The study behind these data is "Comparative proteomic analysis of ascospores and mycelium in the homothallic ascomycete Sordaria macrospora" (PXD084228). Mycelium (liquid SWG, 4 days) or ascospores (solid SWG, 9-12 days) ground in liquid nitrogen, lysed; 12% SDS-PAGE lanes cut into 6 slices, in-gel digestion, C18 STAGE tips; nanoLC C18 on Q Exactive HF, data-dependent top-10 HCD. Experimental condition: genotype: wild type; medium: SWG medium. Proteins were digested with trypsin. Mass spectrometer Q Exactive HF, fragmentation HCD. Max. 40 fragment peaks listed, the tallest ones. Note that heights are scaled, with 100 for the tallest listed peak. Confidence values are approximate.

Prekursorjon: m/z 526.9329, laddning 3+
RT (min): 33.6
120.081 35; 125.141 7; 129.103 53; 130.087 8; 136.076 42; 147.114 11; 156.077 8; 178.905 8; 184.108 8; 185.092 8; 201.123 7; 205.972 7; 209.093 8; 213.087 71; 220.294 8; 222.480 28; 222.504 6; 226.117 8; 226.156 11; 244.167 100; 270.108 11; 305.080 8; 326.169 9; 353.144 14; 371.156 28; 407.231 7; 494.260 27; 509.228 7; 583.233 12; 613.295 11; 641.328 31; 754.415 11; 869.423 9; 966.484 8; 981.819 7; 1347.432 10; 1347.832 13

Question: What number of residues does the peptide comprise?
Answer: It contains 14 residues.

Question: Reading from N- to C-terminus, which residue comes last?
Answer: Lysine, symbol K.

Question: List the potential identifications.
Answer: NKPDGTPDIFSYPK, 99%

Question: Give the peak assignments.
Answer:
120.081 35 [F immonium]; 125.141 7 [unknown]; 129.103 53 [y1-H2O]; 130.087 8 [y1-NH3]; 136.076 42 [Y immonium]; 147.114 11 [y1]; 156.077 8 [unknown]; 178.905 8 [unknown]; 184.108 8 [unknown]; 185.092 8 [int. PD-CO]; 201.123 7 [unknown]; 205.972 7 [unknown]; 209.093 8 [unknown]; 213.087 71 [int. PD]; 220.294 8 [unknown]; 222.480 28 [unknown]; 222.504 6 [unknown]; 226.117 8 [b2-NH3]; 226.156 11 [y2-H2O]; 244.167 100 [y2]; 270.108 11 [int. PDG]; 305.080 8 [unknown]; 326.169 9 [unknown]; 353.144 14 [unknown]; 371.156 28 [int. PDGT]; 407.231 7 [y3]; 494.260 27 [y4]; 509.228 7 [unknown]; 583.233 12 [int. PDGTPD]; 613.295 11 [b6]; 641.328 31 [y5]; 754.415 11 [y6]; 869.423 9 [unknown]; 966.484 8 [y8]; 981.819 7 [unknown]; 1347.432 10 [unknown]; 1347.832 13 [unknown]

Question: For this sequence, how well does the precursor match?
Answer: The calculated m/z is 526.9315, so the error is +2.7 ppm.

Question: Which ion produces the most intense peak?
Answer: m/z 244.167, ion y2, the last 2 residues (PK), charge 1+.

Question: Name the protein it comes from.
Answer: Succinyl-CoA:3-ketoacid-coenzyme A transferase (SMACR_05910, A0A8S8ZW97), residues 171 to 184.